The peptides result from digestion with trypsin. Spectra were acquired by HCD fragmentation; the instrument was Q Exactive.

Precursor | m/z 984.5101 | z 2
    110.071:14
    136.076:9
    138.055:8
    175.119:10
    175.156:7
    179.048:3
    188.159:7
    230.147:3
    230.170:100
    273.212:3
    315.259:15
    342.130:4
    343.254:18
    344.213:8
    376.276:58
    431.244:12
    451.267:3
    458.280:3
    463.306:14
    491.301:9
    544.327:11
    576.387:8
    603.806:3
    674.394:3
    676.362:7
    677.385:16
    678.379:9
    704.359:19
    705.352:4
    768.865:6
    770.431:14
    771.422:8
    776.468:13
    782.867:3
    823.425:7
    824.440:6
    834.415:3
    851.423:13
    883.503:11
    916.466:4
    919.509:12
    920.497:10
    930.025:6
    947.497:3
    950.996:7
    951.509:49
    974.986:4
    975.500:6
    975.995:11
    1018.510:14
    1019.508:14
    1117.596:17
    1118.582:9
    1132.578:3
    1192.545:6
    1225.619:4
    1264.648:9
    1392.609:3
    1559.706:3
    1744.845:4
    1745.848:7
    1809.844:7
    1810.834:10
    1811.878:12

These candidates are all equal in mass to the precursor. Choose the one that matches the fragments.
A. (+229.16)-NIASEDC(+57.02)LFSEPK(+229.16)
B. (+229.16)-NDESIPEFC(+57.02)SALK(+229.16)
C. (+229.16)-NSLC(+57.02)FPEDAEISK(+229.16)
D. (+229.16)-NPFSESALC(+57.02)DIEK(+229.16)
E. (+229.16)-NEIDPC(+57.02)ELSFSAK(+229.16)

C, which is (+229.16)-NSLC(+57.02)FPEDAEISK(+229.16). Match counts for b and y ions: 2 for A, 2 for B, 13 for C, 2 for D and 2 for E.

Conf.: 99%
Peak labels: intact tag (230.170); internal-PED (342.130); b1 (344.213); y1 (376.276); b2 (431.244); y2 (463.306); b3 (544.327); y3 (576.387); a4 (676.362); b4 (704.359); y5 (776.468); a5 (823.425); b5 (851.423); precursor-H2O++ (975.500); precursor-NH3++ (975.995); y8 (1117.596); b8 (1192.545); y9 (1264.648); b10 (1392.609)